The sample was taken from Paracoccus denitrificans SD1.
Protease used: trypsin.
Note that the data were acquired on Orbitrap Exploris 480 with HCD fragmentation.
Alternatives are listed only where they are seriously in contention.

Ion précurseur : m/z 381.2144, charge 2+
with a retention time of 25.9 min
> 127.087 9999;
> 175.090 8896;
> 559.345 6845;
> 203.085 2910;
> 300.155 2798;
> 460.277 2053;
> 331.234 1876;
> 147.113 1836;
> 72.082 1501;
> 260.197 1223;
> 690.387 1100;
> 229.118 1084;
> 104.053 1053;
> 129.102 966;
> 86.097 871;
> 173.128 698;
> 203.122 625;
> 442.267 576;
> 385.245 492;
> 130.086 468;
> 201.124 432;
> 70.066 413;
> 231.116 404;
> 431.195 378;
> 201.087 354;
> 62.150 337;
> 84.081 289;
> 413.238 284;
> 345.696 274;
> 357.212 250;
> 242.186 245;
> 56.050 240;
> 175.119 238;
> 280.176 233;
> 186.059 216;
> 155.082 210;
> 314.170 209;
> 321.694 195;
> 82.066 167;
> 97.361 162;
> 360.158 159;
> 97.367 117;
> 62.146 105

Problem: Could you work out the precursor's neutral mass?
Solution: Subtract 1.00728 from the m/z and multiply the result by 2: 760.414 Da.

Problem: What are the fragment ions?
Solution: 147.113 is y1 +K, 260.197 is y2 +L, 331.234 is y3 +A, 460.277 is y4 +E, 559.345 is y5 +V, 280.176 is y5^2, 690.387 is y6 +M, 345.696 is y6^2, 203.085 is b2 +AM, 431.195 is b4 +VE, 129.102 is y1-H2O, 130.086 is y1-NH3, 242.186 is y2-H2O, 442.267 is y4-H2O, 175.090 is a2, 201.087 is internal EA, 201.124 is internal VE-CO, 203.122 is internal MV-CO, 229.118 is internal VE, 231.116 is internal MV, 300.155 is internal VEA, 314.170 is internal EAL, 360.158 is internal MVE, 413.238 is internal VEAL, 72.082 is immonium V, 84.081 is immonium K-NH3, 86.097 is immonium L/I, 104.053 is immonium M

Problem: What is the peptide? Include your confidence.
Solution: AMVEALK (99%)

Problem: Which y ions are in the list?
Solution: y1, y2, y3, y4, y5 and y6.

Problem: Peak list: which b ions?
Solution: b2 and b4.

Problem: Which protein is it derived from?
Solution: Sec translocon accessory complex subunit YajC (Pden_1417, A1B1X4), residues 50 to 56.

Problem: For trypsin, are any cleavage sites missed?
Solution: Zero.